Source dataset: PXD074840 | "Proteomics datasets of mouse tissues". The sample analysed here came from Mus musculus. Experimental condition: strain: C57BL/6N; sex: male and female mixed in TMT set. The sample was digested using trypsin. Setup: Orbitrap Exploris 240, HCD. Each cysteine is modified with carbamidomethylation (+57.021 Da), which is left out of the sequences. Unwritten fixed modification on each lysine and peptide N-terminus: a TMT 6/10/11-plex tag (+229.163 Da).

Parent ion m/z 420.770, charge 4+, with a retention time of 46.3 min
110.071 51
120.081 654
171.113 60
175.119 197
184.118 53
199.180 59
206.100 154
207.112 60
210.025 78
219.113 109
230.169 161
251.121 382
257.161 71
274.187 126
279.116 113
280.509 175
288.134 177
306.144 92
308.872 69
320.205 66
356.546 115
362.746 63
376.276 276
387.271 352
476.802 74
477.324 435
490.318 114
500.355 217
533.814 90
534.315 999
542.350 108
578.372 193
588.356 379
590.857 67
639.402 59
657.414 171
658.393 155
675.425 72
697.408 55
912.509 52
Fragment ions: 175.119 is y1+, 274.187 is y2+, 387.271 is y3+, 500.355 is y4+, 657.414 is y9++, 184.118 is b1++, 362.746 is b2++, 280.509 is b3+++, 476.802 is b4++, 534.315 is b5++, 356.546 is b5+++, 590.857 is b6++, 257.161 is y2-NH3+, 110.071 is imm(H), 230.169 is cleaved tag
Sequence: HKDIDILIVR
Confidence in the match: 99%
Could also be: none
PTMs: only the fixed ones
Molecular formula: C71[13C]8H136N18[15N]2O19
Calculated mass: 1679.0500 Da
Explained intensity: 42%
Neutral mass: 1679.051 Da